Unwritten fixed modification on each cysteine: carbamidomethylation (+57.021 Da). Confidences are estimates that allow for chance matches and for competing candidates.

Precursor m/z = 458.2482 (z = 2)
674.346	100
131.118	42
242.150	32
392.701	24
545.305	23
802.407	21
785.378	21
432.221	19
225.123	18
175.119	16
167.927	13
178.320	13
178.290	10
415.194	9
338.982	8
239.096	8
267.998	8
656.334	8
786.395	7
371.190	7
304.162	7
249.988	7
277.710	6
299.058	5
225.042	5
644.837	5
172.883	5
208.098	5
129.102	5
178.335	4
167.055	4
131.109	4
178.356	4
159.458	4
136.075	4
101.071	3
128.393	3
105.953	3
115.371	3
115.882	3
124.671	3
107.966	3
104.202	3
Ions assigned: {"Q immonium": 101.07, "y1": 175.12, "b2-NH3": 225.12, "b2": 242.15, "y2": 304.16, "b3": 371.19, "y6-H2O++": 392.70, "y3-NH3": 415.19, "y3": 432.22, "y4": 545.31, "y5-H2O": 656.33, "y5": 674.35, "y6-NH3": 785.38, "y6": 802.41}
Putative peptide: LQEIQER
Certainty: 45%
Alternative assignments: LQELQER (45%); LQELEQR (10%)
Precursor neutral mass: 914.482 Da

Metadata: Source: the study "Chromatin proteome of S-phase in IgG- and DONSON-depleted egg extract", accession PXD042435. The specimen is from Xenopus laevis. The sample: material: egg extract replicating chromatin; fraction: band 04. Protease used: trypsin. The data come from Orbitrap Fusion Lumos.